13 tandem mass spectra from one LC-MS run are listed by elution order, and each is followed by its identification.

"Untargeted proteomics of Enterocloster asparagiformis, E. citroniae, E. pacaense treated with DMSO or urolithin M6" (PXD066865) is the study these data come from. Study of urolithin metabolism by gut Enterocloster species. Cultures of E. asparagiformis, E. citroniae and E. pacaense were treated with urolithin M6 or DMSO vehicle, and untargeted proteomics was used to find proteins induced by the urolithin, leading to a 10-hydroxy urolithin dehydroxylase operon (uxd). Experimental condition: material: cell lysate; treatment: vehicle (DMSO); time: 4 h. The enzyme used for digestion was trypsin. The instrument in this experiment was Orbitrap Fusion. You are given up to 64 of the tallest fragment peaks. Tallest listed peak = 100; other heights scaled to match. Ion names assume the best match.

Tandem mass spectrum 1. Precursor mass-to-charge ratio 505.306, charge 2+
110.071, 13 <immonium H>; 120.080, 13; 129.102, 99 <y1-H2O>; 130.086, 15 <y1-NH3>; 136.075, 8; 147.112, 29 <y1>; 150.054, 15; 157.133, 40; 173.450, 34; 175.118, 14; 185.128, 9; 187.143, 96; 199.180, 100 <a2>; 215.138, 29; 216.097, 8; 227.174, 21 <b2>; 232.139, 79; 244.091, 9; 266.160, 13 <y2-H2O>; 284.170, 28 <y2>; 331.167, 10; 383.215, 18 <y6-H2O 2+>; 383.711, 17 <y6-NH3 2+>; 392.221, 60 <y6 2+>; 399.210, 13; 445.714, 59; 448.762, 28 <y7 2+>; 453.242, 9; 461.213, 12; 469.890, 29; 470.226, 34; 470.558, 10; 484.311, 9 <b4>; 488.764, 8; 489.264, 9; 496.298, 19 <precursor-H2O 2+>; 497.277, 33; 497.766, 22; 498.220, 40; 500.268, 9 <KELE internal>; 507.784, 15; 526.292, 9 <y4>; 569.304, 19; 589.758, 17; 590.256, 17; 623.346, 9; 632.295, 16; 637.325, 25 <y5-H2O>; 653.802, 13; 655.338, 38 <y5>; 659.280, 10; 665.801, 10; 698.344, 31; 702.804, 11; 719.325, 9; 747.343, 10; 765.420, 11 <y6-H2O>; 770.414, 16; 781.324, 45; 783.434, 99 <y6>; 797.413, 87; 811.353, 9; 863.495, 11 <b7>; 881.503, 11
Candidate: LIKELEHK (99%)
Protein: Ribonuclease Y (rny, C0CZ23); Species: [Clostridium] asparagiforme; Neutral mass: 1008.597 Da; Order taken from the database: L5-E6

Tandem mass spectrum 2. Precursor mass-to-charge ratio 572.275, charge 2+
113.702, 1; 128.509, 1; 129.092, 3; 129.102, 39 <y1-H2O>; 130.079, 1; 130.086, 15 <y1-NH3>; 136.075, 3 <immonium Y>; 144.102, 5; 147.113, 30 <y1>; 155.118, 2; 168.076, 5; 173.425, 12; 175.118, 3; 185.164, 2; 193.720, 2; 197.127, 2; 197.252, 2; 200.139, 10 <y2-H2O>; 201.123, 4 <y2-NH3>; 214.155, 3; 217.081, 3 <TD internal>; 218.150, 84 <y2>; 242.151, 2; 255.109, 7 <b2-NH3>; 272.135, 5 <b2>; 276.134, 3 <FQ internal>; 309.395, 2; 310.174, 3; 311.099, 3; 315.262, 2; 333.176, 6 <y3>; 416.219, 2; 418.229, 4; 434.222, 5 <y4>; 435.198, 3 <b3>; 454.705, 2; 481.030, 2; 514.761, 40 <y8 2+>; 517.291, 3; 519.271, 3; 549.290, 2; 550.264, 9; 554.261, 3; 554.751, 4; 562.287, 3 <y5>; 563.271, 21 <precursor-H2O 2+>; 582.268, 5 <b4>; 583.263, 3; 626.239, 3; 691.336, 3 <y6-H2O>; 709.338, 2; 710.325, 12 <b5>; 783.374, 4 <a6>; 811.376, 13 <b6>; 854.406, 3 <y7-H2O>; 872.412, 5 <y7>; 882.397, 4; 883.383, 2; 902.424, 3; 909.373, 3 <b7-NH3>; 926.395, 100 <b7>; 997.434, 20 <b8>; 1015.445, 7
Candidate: DRYFQTDAK (99%)
Neutral mass: 1142.535 Da; Order taken from the database: none

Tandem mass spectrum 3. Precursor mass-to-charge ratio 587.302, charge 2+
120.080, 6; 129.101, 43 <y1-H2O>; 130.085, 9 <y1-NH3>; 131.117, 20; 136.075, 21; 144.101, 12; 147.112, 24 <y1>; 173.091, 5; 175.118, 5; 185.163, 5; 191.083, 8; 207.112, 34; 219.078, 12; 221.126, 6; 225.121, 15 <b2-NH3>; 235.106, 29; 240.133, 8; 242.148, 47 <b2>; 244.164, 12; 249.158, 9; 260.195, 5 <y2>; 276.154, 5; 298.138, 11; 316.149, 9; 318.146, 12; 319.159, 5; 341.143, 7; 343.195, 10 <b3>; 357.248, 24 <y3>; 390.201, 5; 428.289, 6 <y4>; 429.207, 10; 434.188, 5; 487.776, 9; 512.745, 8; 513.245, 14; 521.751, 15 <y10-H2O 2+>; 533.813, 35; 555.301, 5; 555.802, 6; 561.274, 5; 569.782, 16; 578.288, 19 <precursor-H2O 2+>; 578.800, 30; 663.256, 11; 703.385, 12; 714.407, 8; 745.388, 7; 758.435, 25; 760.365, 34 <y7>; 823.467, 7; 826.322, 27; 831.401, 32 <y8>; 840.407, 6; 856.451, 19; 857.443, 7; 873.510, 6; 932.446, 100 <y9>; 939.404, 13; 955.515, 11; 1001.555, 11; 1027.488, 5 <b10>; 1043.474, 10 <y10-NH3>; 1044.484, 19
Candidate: IQTAGC[+58.0055]NAPLK (90%)
Protein: Orotate phosphoribosyltransferase (WMQ36_20140, A0ABV1DA77); Species: Enterocloster hominis; Neutral mass: 1172.589 Da

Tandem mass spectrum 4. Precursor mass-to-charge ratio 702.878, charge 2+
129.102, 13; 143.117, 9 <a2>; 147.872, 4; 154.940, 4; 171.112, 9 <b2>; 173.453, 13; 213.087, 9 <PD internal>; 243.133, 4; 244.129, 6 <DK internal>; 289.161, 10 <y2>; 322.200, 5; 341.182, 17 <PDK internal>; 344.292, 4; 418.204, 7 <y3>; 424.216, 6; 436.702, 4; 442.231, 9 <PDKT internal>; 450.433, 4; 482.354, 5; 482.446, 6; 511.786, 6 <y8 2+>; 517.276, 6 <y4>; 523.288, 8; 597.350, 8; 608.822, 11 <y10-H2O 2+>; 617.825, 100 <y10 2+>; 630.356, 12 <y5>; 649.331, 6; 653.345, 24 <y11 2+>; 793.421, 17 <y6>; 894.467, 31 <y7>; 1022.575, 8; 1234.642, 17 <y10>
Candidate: VAPDKTYLVENR (99%)
Protein: DUF4317 family protein (ABID13_000107, A0AA41FB95); Species: Enterocloster citroniae; Neutral mass: 1403.741 Da; Order taken from the database: P3-D4, N11-R12

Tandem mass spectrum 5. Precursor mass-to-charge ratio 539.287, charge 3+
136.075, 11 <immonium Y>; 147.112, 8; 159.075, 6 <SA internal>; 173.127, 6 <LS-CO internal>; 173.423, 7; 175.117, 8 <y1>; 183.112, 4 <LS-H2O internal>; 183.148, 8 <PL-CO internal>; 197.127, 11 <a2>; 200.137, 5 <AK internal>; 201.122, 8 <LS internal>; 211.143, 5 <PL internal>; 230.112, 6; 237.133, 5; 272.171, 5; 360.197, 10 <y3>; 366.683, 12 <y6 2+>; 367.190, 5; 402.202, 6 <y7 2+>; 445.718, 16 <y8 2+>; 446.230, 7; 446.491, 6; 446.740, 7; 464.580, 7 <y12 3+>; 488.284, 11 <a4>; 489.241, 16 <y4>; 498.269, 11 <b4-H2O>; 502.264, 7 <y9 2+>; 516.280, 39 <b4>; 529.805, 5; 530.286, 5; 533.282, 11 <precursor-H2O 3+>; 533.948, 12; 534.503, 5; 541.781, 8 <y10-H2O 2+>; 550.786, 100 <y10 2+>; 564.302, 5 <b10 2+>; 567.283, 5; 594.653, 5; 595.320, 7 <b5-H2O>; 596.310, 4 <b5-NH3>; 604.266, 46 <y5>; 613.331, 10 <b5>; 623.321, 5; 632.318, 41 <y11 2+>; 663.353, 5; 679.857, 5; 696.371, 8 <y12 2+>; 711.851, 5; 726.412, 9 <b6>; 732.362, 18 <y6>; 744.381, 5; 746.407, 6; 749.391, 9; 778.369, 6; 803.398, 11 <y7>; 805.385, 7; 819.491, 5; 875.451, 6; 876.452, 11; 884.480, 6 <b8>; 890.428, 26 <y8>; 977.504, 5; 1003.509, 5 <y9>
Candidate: (pyro)-QIKYPLSAKDEQGR (99%)
Neutral mass: 1614.839 Da; Order taken from the database: Q1-I2, Q12-G13

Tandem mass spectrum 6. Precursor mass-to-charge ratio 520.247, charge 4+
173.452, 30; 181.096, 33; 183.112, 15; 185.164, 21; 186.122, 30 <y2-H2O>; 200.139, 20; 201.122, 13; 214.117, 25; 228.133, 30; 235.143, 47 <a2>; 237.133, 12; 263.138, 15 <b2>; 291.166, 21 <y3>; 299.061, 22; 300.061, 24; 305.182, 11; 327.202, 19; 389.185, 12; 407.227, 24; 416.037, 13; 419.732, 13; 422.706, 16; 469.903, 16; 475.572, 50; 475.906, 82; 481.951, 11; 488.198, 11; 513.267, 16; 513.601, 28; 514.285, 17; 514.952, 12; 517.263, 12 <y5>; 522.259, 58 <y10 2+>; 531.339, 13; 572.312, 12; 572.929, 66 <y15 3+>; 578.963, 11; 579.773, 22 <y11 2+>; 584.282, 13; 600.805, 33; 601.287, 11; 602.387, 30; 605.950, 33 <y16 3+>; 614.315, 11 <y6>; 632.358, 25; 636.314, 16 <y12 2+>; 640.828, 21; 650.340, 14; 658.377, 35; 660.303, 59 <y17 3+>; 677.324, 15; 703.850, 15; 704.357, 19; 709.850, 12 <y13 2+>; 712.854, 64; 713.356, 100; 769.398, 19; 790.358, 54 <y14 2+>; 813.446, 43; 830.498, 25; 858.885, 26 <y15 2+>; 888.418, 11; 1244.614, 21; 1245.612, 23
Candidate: VYVHC[+58.0055]FLDGRDTPPESGK (90%)
Neutral mass: 2076.959 Da

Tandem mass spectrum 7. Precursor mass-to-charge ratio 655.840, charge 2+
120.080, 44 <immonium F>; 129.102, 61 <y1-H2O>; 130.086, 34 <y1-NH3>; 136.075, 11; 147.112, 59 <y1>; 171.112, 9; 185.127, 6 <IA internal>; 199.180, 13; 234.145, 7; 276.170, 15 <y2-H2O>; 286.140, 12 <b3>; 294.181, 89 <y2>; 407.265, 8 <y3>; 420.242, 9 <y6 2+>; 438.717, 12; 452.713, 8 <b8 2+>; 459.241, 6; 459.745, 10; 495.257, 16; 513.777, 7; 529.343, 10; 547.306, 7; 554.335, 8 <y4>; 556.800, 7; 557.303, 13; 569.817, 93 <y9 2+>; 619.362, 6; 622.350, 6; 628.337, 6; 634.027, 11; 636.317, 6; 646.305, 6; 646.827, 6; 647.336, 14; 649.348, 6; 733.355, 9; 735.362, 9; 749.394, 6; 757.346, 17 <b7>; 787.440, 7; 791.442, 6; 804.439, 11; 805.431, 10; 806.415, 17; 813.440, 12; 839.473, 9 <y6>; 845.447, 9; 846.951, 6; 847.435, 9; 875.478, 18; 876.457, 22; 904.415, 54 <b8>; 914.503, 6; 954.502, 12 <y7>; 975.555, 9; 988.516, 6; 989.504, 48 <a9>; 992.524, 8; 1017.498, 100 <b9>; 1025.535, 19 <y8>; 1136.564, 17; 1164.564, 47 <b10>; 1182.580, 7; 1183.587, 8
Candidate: GDIADREFIFK (99%)
Protein: dTDP-glucose 4,6-dehydratase (rfbB, C0CU74); Species: [Clostridium] asparagiforme; Neutral mass: 1309.665 Da; Order taken from the database: G1-D2, R6-E7
Further peaks fit a co-eluting peptide: M(ox)NKTELIAAVAEKAELSK (3+, m/z 654.69): y2 at 234.15, y5 at 547.31, b6 at 733.36, y8 at 875.48, b9 at 988.52

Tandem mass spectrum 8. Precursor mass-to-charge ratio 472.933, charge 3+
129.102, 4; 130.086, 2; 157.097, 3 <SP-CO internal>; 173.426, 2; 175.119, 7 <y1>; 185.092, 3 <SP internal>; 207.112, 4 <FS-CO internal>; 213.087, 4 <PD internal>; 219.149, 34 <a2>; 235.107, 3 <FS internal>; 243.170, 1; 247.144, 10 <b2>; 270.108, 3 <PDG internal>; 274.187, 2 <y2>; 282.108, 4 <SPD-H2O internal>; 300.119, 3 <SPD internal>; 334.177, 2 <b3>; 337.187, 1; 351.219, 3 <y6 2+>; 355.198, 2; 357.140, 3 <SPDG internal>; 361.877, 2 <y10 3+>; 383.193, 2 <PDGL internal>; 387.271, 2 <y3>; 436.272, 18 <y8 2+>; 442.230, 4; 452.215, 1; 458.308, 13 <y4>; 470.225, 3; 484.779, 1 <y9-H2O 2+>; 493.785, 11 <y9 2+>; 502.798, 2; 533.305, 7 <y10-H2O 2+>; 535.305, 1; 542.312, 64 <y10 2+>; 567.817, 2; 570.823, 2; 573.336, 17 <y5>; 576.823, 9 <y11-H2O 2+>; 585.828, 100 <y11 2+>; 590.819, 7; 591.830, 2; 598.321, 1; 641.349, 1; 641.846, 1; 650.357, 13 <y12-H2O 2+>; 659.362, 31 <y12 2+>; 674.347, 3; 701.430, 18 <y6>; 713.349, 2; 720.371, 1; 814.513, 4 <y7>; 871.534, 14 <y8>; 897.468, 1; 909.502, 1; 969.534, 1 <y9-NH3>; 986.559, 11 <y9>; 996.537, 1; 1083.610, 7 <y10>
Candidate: VFSPDGLKDALVR (99%)
Protein: Thiamine pyrophosphate-binding protein (WMQ36_17180, A0ABV1DAC0); Species: Enterocloster hominis; Neutral mass: 1415.777 Da; Order taken from the database: none

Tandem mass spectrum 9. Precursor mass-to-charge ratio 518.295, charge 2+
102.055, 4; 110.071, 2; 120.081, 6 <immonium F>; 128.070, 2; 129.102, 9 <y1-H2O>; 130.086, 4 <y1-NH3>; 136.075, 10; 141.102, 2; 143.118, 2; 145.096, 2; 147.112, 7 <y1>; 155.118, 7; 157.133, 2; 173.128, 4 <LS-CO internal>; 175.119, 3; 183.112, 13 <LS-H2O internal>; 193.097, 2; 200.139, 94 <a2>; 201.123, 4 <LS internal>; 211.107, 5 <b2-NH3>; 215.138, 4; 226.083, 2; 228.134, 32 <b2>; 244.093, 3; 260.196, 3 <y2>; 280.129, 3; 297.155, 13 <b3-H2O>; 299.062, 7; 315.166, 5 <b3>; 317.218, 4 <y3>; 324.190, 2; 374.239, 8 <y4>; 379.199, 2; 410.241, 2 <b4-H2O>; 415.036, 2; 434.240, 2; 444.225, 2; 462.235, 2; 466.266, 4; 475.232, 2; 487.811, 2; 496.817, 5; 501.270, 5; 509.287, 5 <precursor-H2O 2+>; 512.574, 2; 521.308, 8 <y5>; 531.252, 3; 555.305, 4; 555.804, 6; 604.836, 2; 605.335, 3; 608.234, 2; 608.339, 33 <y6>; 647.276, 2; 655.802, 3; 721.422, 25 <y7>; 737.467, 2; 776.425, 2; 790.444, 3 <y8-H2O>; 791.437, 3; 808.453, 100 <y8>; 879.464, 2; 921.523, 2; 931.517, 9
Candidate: NLSISFGGLK (99%)
Neutral mass: 1034.575 Da; Order taken from the database: N1-L2

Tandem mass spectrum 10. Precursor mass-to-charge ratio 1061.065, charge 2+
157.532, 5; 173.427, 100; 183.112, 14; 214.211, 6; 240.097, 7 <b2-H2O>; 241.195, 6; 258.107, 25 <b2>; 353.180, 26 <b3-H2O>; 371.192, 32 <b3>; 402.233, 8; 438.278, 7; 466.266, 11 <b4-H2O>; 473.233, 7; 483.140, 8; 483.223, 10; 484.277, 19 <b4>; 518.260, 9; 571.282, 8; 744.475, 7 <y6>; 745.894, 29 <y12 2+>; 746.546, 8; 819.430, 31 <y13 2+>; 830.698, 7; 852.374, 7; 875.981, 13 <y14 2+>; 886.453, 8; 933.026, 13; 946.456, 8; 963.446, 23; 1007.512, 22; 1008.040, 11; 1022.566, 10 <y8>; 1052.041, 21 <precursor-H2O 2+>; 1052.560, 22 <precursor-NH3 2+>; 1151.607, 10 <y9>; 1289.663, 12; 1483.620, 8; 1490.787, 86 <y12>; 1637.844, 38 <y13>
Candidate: EQLIFPEIEYDKVDKVR (90%)
Neutral mass: 2120.115 Da; Order taken from the database: E1-Q2, P6-I8, Y10-D11, K12-R17

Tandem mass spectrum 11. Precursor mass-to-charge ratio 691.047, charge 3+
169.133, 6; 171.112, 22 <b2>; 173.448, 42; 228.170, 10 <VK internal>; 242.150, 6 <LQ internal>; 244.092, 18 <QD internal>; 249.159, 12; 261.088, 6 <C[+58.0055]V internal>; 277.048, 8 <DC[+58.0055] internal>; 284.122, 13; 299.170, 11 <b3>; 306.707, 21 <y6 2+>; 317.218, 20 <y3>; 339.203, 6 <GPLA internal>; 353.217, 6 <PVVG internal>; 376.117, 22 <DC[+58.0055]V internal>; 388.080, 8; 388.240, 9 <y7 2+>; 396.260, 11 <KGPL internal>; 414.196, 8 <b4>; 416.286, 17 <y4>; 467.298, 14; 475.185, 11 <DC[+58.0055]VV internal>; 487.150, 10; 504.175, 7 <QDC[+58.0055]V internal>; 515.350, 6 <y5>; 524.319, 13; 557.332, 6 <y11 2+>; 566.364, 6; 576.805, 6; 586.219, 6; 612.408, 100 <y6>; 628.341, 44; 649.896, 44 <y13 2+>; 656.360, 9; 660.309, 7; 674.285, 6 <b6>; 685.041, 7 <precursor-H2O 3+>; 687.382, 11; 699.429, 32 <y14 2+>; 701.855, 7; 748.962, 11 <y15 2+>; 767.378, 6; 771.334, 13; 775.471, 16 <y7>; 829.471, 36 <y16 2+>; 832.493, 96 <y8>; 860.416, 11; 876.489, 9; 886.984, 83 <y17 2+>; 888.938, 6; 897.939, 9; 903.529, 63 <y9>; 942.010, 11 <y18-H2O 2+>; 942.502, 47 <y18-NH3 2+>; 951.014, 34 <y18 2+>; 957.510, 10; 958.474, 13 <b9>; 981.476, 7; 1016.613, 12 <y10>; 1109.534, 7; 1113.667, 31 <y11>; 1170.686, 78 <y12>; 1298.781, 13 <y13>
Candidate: GLQDC[+58.0055]VVKGPLAGYPVVGLK (90%)
Protein: Putative translation elongation factor G (CLOSTASPAR_05682, C0D8T3); Species: [Clostridium] asparagiforme; Neutral mass: 2070.119 Da

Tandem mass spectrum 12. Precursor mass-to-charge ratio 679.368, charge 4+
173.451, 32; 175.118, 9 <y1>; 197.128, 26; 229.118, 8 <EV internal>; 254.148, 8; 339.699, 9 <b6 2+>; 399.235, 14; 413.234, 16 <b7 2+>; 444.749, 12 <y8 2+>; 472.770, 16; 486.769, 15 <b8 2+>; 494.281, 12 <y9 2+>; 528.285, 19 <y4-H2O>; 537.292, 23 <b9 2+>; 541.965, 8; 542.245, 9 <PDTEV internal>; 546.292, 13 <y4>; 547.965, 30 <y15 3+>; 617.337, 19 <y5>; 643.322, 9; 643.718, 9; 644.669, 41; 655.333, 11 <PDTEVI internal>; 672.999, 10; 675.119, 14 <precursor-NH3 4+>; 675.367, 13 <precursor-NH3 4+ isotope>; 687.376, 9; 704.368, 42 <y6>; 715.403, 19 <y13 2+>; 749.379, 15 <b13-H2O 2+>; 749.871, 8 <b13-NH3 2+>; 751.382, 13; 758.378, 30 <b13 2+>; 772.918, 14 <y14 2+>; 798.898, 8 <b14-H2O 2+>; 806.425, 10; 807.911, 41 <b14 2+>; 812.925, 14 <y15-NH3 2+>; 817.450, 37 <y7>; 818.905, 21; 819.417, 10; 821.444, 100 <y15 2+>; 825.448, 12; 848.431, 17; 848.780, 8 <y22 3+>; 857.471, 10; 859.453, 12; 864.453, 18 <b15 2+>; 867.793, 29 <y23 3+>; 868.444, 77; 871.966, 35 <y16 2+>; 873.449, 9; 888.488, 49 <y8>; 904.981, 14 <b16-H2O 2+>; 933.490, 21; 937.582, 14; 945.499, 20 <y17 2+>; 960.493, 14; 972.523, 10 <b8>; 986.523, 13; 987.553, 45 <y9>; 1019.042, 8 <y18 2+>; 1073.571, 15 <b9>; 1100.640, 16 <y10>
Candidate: IGKLEHFFTPDTEVIVALSAQKDR (99%)
Neutral mass: 2713.443 Da; Order taken from the database: K3-H6, T12-E13, Q21-D23

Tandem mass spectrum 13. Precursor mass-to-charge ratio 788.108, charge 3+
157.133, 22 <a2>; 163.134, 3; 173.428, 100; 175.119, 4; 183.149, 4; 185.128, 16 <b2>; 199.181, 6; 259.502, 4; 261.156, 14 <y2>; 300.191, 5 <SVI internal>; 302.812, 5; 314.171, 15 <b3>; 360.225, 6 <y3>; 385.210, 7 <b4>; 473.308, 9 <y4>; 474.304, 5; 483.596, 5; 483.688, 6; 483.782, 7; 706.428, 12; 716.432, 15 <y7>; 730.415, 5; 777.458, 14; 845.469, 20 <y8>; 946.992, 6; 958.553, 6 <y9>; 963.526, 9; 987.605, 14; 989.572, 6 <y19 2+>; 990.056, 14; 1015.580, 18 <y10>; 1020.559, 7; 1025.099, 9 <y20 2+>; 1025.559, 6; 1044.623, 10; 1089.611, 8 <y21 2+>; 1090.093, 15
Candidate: ALEAPLFHIVANAGLEGSVIVNK (90%)
Protein: Chaperonin GroEL (groL, A0A3E2VRF1); Species: Enterocloster citroniae; Neutral mass: 2361.302 Da; Order taken from the database: A1-L2, P5-A13, G17-V19, N22-K23